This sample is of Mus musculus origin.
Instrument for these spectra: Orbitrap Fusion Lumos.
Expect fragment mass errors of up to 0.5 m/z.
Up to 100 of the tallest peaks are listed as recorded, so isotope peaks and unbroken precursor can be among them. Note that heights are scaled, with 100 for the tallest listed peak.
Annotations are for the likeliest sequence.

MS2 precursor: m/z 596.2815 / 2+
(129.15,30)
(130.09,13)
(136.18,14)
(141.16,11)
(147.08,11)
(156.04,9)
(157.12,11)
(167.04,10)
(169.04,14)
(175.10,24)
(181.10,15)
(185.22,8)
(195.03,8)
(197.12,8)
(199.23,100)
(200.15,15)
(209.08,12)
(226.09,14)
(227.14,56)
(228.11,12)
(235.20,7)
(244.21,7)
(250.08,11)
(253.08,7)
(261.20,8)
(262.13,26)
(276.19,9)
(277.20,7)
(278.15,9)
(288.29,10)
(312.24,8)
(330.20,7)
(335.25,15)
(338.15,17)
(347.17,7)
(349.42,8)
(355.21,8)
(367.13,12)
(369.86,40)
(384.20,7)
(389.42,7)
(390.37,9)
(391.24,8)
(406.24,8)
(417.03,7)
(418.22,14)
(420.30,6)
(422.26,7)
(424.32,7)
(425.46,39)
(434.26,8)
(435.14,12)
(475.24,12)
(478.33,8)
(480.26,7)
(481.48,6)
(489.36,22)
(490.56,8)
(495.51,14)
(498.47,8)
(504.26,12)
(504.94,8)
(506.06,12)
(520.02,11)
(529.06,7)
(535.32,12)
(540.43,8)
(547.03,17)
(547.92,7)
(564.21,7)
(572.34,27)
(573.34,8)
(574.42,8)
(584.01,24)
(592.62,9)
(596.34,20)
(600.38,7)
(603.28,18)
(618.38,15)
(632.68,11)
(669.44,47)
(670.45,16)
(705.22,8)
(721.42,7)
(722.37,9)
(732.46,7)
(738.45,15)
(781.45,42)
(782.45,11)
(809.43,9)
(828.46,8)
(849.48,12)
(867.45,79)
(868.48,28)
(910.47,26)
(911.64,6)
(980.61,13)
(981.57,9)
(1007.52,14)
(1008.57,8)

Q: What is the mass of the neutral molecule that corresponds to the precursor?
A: From (m/z − 1.00728) × 2 we get 1190.548 Da.

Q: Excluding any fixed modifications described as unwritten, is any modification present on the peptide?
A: Yes, the peptide bears phosphorylation on S4.

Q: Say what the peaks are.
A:
475.24	y3
572.34	y4
669.44	y5
335.25	y5^2
227.14	b2
738.45	y6-98
369.86	y6-98^2
867.45	y7-98
434.26	y7-98^2
980.61	y8-98
209.08	b2-18
425.46	b4-98
199.23	a2
338.15	y2 or b3-18
136.18	Imm-Y
573.34	y4 isotope
670.45	y5 isotope
868.48	y7-98 isotope
981.57	y8-98 isotope

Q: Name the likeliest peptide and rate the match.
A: IIES[Phospho]PPHRY (0.99)

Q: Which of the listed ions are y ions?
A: y3, y4 and y5.